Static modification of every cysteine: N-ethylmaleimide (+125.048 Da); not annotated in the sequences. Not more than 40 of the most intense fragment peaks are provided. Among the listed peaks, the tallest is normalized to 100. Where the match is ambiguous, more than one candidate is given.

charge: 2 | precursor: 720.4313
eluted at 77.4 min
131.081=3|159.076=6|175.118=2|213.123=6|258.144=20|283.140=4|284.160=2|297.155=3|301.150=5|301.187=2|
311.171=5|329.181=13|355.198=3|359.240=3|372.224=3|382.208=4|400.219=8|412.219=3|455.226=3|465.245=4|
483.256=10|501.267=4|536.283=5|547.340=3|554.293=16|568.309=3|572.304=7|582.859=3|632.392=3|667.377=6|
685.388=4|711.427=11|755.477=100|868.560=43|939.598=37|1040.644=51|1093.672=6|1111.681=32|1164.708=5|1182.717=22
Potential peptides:
#1 SAVAATALPSLVLAR, probability 99%
Modified residues: none
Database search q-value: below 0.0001
Precursor neutral mass: 1438.848 Da
Peptide ends: one end was not made by the enzyme
Ion assignments:
755.477,y7
1040.644,y10
868.560,y8
939.598,y9
1111.681,y11
1182.717,y12
258.144,b3
554.293,b7-H2O
329.181,b4
711.427,precursor-H2O(2+)
483.256,b6-H2O
400.219,b5
572.304,b7
159.076,b2
1093.672,y11-H2O
667.377,b8-H2O
1164.708,y12-H2O
311.171,b4-H2O
501.267,b6
685.388,b8
382.208,b5-H2O
372.224,a5
582.859,y12-H2O(2+)
547.340,y11-H2O(2+)
632.392,y13-H2O(2+)
131.081,a2
359.240,y3
175.118,y1
301.187,a4

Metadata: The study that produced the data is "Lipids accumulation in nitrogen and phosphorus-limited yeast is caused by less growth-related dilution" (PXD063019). Species in the dataset: Yarrowia lipolytica and Rhodotorula toruloides. Sample details: strain: IFO0880; material: cells; method: label-free data-dependent acquisition, Orbitrap Fusion Lumos. Digestion protease: trypsin. Fragmentation type: HCD.